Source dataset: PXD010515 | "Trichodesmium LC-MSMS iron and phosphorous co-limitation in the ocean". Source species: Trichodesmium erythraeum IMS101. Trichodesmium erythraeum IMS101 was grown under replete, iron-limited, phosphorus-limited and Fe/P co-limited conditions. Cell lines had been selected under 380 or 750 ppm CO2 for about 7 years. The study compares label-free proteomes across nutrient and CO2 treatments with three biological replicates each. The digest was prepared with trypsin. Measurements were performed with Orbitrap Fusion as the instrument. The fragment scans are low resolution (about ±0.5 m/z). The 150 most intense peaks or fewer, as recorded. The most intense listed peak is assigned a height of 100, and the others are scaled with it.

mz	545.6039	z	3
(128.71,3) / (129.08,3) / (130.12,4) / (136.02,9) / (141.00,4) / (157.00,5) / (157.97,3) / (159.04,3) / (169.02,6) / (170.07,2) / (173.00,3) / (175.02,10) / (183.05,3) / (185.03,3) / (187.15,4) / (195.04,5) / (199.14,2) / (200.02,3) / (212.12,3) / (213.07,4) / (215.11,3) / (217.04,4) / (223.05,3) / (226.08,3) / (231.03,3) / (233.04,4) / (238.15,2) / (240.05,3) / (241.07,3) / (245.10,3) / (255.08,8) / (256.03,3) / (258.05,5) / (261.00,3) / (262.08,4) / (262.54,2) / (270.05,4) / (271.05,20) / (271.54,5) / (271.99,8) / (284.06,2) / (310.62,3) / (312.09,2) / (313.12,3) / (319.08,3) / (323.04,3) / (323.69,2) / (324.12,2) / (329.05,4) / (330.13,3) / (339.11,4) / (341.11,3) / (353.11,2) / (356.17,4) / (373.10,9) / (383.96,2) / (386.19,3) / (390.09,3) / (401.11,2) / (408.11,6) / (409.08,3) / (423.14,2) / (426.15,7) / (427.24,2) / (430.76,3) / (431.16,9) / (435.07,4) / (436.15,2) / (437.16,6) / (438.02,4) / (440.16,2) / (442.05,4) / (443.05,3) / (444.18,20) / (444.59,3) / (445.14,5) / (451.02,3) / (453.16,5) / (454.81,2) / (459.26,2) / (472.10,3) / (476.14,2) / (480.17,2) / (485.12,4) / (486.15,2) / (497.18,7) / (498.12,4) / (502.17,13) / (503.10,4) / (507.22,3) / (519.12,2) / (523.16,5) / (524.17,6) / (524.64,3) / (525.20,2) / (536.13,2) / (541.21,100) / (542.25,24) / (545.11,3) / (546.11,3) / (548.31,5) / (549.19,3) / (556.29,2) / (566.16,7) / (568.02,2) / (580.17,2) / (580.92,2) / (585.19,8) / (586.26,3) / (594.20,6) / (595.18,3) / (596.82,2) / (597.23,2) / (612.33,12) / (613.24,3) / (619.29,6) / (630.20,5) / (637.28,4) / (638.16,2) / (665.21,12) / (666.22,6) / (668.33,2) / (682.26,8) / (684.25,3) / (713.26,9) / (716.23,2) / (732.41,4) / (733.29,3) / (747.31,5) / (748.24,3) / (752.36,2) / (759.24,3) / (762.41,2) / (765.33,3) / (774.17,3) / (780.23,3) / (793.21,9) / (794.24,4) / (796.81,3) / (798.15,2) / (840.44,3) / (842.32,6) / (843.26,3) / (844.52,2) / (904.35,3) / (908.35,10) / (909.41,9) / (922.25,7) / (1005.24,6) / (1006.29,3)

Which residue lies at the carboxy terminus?
Arginine [R].

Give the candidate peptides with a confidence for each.
1. YPFWAQETAPATPR (0.99)

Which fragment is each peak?
541.21 y5, 542.25 y5 iso1, 444.18 y4, 271.05 y5 2+, 665.21 b5, 612.33 y6, 175.02 y1, 136.02 immonium Y, 793.21 b6, 713.26 y7, 373.10 y3, 255.08 y2-NH3, 842.32 y8, 408.11 b3, 666.22 b5 iso1, 794.24 b6 iso1, 613.24 y6 iso1, 159.04 immonium W, 261.00 b2, 843.26 y8 iso1

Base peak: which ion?
Ion y5 is the peak at m/z 541.21: the last 5 residues (PATPR), charge 1+.

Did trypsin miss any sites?
There are none.

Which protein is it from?
Cytochrome f (petA, Q114L7), residues 41 to 54.